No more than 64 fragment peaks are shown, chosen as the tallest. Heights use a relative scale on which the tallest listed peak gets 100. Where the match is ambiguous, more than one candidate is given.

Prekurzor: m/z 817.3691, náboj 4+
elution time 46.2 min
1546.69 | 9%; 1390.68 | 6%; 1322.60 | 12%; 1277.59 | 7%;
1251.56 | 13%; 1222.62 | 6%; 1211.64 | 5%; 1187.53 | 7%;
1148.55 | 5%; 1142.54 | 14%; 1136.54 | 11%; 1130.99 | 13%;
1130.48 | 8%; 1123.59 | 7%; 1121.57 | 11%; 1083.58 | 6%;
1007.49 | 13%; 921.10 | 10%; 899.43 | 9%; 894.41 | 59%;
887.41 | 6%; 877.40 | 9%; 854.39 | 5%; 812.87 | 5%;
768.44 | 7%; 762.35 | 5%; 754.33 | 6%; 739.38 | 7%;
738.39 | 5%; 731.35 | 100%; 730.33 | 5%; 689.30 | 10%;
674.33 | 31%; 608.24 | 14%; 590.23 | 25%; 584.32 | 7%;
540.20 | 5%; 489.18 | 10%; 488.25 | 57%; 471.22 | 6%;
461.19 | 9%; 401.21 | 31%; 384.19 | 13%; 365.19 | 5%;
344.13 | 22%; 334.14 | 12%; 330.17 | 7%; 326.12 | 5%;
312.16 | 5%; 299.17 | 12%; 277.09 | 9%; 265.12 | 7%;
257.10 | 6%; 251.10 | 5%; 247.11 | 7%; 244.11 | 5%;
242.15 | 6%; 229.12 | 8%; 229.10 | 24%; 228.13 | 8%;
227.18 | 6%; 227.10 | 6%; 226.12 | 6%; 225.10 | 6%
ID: C(pyrocam)LSYTVEM(ox)PFKDHISHADELYGWSPER
Assignment confidence: 0.75
Lower-ranked matches: something else 0.25
Observed mass: 3265.447 Da
Ion assignments: 401.21 [y3], 488.25 [y4], 674.33 [y5], 731.35 [y6], 894.41 [y7], 1007.49 [y8], 1136.54 [y9], 1251.56 [y10], 1322.60 [y11], 730.33 [y12^2+], 1546.69 [y13], 1142.54 [y19^2+], 257.10 [b2], 344.13 [b3], 608.24 [b5], 1130.48 [b19^2+], 384.19 [y3-NH3], 471.22 [y4-NH3], 326.12 [b3-H2O], 489.18 [b4-H2O], 590.23 [b5-H2O], 689.30 [b6-H2O], 229.10 [a2], 812.87 [precursor-H2O^4+], 225.10 [int SH], 227.10 [int PE], 229.12 [int VE], 244.11 [int GW], 247.11 [int YT-H2O], 251.10 [int SY], 265.12 [int YT], 277.09 [int EM(ox)], 312.16 [int TVE-H2O], 330.17 [int TVE], 738.39 [int PFKDHI], 1130.99 [b19^2+ iso1]

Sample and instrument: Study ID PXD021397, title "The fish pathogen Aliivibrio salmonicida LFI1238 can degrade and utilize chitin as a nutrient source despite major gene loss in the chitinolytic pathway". The sample comes from Aliivibrio salmonicida LFI1238. Peptides were produced with trypsin as the protease. Instrument used: Q Exactive. Fragmentation used: HCD.